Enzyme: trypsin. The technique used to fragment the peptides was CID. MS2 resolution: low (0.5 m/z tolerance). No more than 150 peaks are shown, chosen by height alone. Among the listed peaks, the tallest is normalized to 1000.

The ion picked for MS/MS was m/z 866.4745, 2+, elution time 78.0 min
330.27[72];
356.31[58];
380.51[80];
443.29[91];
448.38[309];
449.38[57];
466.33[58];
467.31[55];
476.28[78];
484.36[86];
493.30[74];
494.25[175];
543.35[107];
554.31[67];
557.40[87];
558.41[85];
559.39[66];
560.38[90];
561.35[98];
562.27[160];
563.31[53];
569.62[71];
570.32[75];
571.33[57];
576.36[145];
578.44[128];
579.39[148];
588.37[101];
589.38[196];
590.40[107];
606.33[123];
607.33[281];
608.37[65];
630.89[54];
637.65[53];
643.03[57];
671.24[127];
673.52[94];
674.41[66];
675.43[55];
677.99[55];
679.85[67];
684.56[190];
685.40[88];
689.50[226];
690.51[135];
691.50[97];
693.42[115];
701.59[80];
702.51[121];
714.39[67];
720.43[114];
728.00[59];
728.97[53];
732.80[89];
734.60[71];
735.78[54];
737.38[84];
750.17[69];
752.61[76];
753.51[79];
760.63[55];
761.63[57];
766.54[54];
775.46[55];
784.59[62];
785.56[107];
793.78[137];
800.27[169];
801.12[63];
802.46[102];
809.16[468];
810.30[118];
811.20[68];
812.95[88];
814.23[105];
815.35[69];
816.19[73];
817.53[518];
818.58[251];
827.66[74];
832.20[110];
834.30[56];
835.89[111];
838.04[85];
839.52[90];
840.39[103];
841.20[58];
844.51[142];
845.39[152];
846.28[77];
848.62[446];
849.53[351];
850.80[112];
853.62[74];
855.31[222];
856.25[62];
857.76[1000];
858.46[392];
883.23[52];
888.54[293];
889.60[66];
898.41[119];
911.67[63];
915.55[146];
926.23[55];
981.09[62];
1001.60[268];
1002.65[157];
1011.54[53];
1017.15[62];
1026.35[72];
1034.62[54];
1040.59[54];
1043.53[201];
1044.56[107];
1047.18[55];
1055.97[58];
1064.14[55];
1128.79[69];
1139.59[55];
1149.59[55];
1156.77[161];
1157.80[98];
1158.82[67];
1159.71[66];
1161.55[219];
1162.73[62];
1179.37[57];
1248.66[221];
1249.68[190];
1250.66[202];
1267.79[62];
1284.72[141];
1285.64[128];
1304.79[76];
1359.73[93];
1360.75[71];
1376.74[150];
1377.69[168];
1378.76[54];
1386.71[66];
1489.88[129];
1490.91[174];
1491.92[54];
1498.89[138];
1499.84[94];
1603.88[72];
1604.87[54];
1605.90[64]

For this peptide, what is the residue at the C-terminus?
K = lysine.

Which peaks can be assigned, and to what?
[(448.38, "y4"), (576.36, "y5 +Q"), (689.50, "y6 +L"), (817.53, "y7 +Q"), (888.54, "y8 +A"), (1001.60, "y9 +L"), (1161.55, "y10 +C(+57.02)"), (1248.66, "y11 +S"), (1376.74, "y12 +Q"), (1489.88, "y13 +I"), (1603.88, "y14 +N"), (802.46, "y14(2+)"), (356.31, "b3 +KNI"), (484.36, "b4 +Q"), (844.51, "b7 +SC(+57.02)L"), (915.55, "b8 +A"), (1043.53, "b9 +Q"), (1156.77, "b10 +L"), (1284.72, "b11 +Q"), (1498.89, "b13 +TL"), (330.27, "y3-17"), (1359.73, "y12-17"), (466.33, "b4-18"), (554.31, "b5-17"), (714.39, "b6-17"), (898.41, "b8-17"), (1139.59, "b10-17"), (543.35, "a5"), (857.76, "precursor-18(2+)"), (858.46, "precursor-17(2+)"), (449.38, "y4 M+1"), (818.58, "y7 M+1"), (889.60, "y8 M+1"), (1002.65, "y9 M+1"), (1044.56, "b9 M+1"), (1157.80, "b10 M+1"), (1162.73, "y10 M+1"), (1249.68, "y11 M+1"), (1285.64, "b11 M+1"), (1360.75, "y12-17 M+1"), (1499.84, "b13 M+1"), (1604.87, "y14 M+1")]

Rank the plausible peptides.
KNIQSC(+57.02)LAQLQTLSK
Probability: 99%
Not ruled out: -

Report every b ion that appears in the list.
b3, b4, b7, b8, b9, b10, b11 and b13.